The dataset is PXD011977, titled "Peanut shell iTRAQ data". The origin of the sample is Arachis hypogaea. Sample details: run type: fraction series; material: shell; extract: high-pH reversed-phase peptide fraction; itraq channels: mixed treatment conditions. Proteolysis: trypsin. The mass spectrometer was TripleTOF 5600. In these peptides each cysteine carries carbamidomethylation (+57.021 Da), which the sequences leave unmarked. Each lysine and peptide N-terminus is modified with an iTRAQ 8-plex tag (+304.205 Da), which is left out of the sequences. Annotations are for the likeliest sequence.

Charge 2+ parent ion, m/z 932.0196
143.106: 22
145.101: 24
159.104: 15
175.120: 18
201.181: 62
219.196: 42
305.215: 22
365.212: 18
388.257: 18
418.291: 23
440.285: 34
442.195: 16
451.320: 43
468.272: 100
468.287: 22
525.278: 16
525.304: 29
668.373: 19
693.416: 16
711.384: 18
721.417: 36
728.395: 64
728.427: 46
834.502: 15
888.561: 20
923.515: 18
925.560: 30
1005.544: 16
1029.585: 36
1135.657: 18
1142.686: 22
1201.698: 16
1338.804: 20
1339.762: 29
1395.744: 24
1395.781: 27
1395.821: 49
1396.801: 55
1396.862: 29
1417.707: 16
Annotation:
mz,ion
175.12,y1+ +R
728.40,y6+
1029.59,y9+ +STI
1142.69,y10+ +I
1338.80,y12+ +PV
1395.78,y13+ +G
468.27,b1+ +Y
525.30,b2+ +G
721.42,b4+ +PV
834.50,b5+ +I
1135.66,b8+ +STI
711.38,y6-NH3+
440.29,a1+
693.42,a4+
923.52,precursor-NH3++
305.22,cleaved tag
Proposed sequence: YGPVISTIPQQLSR
Chance of being right: 90%
Not ruled out: n/a
Molecular formula: C77[13C]7H139N22[15N]O24
Monoisotopic mass: 1862.0569 Da
Cleavages seen: 6 of 13
From protein: Pre-mRNA cleavage factor Im 25 kDa subunit (Ahy_A09g042478, A0A445BFZ9)
Position in protein: 183-196